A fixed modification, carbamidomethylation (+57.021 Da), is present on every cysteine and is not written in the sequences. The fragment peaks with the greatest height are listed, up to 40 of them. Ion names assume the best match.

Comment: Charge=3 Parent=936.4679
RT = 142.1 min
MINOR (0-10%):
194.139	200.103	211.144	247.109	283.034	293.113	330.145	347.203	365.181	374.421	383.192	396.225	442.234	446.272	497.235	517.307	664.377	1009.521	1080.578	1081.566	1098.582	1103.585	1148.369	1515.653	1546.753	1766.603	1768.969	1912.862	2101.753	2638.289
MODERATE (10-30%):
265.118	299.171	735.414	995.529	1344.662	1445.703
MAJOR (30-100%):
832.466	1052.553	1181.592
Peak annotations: y3 +ATR = 347.203; y4 +V = 446.272; y5 +A = 517.307; y6 +F = 664.377; y7 +A = 735.414; y8 +P = 832.466; y9 +Y = 995.529; y10 +G = 1052.553; y11 +E = 1181.592; y12 +Y = 1344.662; y13 +T = 1445.703; y14 +T = 1546.753; b2 +QA = 200.103; b3 +V = 299.171; b11 = 1098.582; b4-NH3 = 383.192; b10-H2O = 1009.521; int YT-H2O = 247.109; int YT = 265.118; int YE = 293.113
Assignment: QAVTLGQDLTAYTTYEGYPAFAVATR, high, 99%
Monoisotopic mass: 2806.3814 Da
Cleavages seen: 15 of 25
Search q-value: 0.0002
Neutral mass: 2806.382 Da

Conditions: The origin of the sample is Sparus aurata. The digesting enzyme was trypsin. Note that the instrument was Q Exactive.